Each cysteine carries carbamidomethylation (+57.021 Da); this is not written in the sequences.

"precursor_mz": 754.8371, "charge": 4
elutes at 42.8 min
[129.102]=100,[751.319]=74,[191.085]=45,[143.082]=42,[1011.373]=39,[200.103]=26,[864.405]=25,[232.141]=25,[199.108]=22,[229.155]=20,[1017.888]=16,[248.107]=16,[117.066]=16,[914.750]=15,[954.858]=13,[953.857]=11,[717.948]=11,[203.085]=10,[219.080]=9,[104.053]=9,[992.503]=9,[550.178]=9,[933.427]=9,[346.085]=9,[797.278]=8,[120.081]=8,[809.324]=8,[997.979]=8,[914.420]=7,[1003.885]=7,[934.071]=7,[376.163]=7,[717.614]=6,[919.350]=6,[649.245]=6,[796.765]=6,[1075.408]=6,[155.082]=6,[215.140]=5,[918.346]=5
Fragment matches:
y2	232.141
y6	751.319
y6^2	376.163
y7	864.405
b7	797.278
immonium M	104.053
immonium F	120.081
Putative IDs:
1. SM[+15.9949]DQDFGVVKEEISDDNARLPCFN[+0.9840]GR (confidence 0.60)
Observed mass: 3015.319 Da

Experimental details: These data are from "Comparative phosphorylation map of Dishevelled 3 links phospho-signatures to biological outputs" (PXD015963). Species: Homo sapiens. Conditions of this sample: strain: HEK293T; material: cells, anti-FLAG immunoprecipitate (DVL3 gel band); genotype: FLAG-DVL3 overexpression; treatment: control (empty vector pcDNA3); extract: TiO2 phosphopeptide enrichment. Cleaved with trypsin. The mass spectrometer used was LTQ Orbitrap Elite, with HCD as the fragmentation method.